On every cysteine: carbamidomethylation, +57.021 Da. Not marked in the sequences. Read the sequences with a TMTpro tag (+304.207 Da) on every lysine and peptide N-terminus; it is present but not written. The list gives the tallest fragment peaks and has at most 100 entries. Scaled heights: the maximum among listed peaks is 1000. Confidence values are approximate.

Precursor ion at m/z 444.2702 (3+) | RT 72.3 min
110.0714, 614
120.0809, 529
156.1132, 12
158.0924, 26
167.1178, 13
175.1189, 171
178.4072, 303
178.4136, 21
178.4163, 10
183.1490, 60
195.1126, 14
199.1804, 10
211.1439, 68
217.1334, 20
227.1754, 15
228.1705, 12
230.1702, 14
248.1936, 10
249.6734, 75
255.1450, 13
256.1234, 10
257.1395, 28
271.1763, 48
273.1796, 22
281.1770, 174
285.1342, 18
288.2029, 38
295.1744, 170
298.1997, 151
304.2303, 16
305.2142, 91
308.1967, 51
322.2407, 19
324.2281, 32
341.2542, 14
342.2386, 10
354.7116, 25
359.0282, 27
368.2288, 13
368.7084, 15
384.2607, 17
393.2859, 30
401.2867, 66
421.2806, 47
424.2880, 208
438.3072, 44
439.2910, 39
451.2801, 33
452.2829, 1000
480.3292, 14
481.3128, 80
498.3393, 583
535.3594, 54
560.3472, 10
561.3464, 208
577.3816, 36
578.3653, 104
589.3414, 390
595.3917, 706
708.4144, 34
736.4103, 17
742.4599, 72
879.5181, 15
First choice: FHFPPLLR, 0.99
Modifications: only the fixed ones
Theoretical neutral mass: 1329.7882 Da
Error: +0.4 ppm
Intensity explained: 85%
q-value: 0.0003
Neutral mass: 1329.789 Da
Termini: one end was not made by the enzyme
Residues the ladder does not order: none
Fragment annotation: 452.2829 [b1] | 595.3917 [y5] | 110.0714 [imm. H] | 498.3393 [y4] | 120.0809 [imm. F] | 589.3414 [b2] | 561.3464 [a2] | 424.2880 [a1] | 175.1189 [y1] | 295.1744 [b2(2+)] | 298.1997 [y5(2+)] | 578.3653 [y5-NH3] | 305.2142 [tag ion] | 481.3128 [y4-NH3] | 249.6734 [y4(2+)] | 742.4599 [y6] | 211.1439 [internal PL] | 401.2867 [y3] | 183.1490 [internal PL-CO] | 308.1967 [internal PPL] | 271.1763 [y2-NH3] | 421.2806 [internal PPLL] | 288.2029 [y2] | 708.4144 [a3] | 324.2281 [internal PLL] | 257.1395 [internal HF-CO] | 158.0924 [y1-NH3] | 285.1342 [internal HF] | 384.2607 [y3-NH3] | 736.4103 [b3] | 368.7084 [b3(2+)] | 879.5181 [y7] | 227.1754 [internal LL] | 195.1126 [internal PP] | 480.3292 [y4-H2O] | 167.1178 [internal PP-CO] | 199.1804 [internal LL-CO]

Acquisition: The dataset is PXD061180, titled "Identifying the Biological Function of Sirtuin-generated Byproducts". The sample originates from Homo sapiens. Experimental condition: strain: HCT116; material: cell lysate; extract: soluble fraction after 48-58 °C heat gradient; multiplexed treatments: water control, O-acetyl-ADP-ribose, ADP-ribose, nicotinamide, NAD, AMP (1 mM each). The peptides result from digestion with trypsin. Instrument: Orbitrap Fusion Lumos; fragmentation: HCD.